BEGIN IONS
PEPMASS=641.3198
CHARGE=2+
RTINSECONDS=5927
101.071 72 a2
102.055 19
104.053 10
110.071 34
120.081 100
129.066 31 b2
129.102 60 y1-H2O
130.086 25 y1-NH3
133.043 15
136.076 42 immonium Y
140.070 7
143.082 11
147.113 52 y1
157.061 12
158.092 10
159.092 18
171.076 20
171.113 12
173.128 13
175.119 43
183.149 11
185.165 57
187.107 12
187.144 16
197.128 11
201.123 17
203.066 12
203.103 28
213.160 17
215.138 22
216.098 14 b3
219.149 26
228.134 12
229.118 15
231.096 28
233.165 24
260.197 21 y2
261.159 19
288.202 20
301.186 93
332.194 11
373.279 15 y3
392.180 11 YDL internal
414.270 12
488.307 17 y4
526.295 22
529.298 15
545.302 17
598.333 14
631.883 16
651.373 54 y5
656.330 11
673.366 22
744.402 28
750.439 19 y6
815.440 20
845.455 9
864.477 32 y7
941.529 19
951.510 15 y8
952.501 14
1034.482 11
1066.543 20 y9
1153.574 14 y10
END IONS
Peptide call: GASDSNVYDLLK (secure, 99%)
Chemical formula: C55H88N14O21
Calculated mass: 1280.6248 Da
Share of listed intensity explained: 34%
Bonds covered: 10 of 11
Protein match: Somatotropin (GH1, P01241)
Taxon: Homo sapiens
Neutral mass: 1280.625 Da
Cleavage: one end was not made by the enzyme

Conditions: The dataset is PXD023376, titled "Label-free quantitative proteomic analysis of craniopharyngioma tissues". Organism: Homo sapiens. The digestion used trypsin. MS instrument: Q Exactive Plus | fragmentation: HCD.